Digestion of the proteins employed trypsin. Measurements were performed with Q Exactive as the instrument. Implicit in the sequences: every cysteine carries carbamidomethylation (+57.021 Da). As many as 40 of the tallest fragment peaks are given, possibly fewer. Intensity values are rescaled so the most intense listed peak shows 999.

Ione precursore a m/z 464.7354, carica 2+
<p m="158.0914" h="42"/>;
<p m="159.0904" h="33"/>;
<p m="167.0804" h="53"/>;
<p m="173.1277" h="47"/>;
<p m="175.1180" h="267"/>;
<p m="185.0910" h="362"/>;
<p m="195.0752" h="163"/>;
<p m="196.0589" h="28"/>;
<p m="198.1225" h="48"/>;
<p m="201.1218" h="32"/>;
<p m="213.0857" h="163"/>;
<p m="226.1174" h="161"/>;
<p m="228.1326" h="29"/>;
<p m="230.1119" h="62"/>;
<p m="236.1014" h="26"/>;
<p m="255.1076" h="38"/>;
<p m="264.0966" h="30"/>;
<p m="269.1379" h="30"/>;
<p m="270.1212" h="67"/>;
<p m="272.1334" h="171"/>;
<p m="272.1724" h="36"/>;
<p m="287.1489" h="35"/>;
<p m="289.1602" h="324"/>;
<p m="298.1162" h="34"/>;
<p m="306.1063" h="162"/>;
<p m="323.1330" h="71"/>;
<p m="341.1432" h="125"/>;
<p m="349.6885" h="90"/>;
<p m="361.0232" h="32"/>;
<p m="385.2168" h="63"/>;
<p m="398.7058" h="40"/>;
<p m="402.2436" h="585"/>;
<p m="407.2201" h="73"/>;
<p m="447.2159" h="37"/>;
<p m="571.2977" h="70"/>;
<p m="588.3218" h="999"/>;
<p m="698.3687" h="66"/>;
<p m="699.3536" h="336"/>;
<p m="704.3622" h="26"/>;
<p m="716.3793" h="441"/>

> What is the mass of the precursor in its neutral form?
Subtract 1.00728 from the m/z and multiply the result by 2: 927.456 Da.

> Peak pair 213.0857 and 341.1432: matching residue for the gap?
The observed gap, 128.0575, agrees with the residue mass of glutamine (Q), 128.0586.

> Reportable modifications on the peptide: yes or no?
No.

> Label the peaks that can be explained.
- 175.1180: y1
- 289.1602: y2
- 402.2436: y3
- 588.3218: y4
- 716.3793: y5
- 407.2201: y6++
- 213.0857: b2
- 341.1432: b3
- 158.0914: y1-NH3
- 272.1334: y2-NH3
- 385.2168: y3-NH3
- 571.2977: y4-NH3
- 699.3536: y5-NH3
- 398.7058: y6-NH3++
- 195.0752: b2-H2O
- 323.1330: b3-H2O
- 185.0910: a2
- 198.1225: internal PQ-CO
- 226.1174: internal PQ
- 228.1326: internal LN
- 159.0904: Imm-W

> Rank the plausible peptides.
DPQWLNR (99%)

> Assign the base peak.
m/z 588.3218: y4, the last 4 residues (WLNR), charge 1+.

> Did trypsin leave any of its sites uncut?
Zero missed sites.

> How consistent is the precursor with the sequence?
Theory gives m/z 464.7354; the error is then 0.0 ppm.

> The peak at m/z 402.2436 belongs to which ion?
It is y3 at m/z 402.2436: the last 3 residues (LNR), charge 1+.